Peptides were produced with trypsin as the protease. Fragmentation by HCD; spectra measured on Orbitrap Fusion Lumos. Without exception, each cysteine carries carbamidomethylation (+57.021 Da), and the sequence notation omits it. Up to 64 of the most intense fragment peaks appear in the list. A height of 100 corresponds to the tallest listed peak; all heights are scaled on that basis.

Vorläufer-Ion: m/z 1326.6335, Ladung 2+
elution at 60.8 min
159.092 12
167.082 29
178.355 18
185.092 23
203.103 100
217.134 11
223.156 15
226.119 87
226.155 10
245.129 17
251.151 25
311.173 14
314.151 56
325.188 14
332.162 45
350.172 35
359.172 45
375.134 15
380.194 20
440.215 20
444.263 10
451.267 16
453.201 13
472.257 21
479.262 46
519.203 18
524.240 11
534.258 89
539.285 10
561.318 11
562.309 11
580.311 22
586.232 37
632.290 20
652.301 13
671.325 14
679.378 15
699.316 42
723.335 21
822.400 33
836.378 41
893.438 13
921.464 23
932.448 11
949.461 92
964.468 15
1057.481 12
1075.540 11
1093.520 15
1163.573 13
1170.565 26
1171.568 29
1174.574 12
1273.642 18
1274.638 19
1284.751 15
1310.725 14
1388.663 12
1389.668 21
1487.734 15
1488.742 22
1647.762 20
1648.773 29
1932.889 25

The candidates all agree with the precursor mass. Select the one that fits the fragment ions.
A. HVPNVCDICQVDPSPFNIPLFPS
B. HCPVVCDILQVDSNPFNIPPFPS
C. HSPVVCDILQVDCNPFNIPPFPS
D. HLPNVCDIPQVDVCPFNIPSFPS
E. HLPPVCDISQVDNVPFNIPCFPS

The answer is D. Ion types: b and y; matched: 2 for A, 2 for B, 2 for C, 12 for D and 5 for E.

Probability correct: 0.99
Fragment assignments: 203.103 -> y2+; 350.172 -> y3+; 534.258 -> y5+; 251.151 -> b2+; 561.318 -> b5+; 836.378 -> b7+; 949.461 -> b8+; 1174.574 -> b10+; 1273.642 -> b11+; 1388.663 -> b12+; 1487.734 -> b13+; 1647.762 -> b14+; 185.092 -> y2-H2O+; 332.162 -> y3-H2O+; 223.156 -> a2+; 921.464 -> a8+; 311.173 -> int. PNV; 325.188 -> int. LPN; 359.172 -> int. PFN; 375.134 -> int. VCD; 440.215 -> int. PQVD; 472.257 -> int. PFNI; 519.203 -> int. CPFN; 539.285 -> int. PQVDV; 586.232 -> int. PNVCD; 699.316 -> int. PNVCDI; 1274.638 -> b11+ 13C; 1488.742 -> b13+ 13C; 1648.773 -> b14+ 13C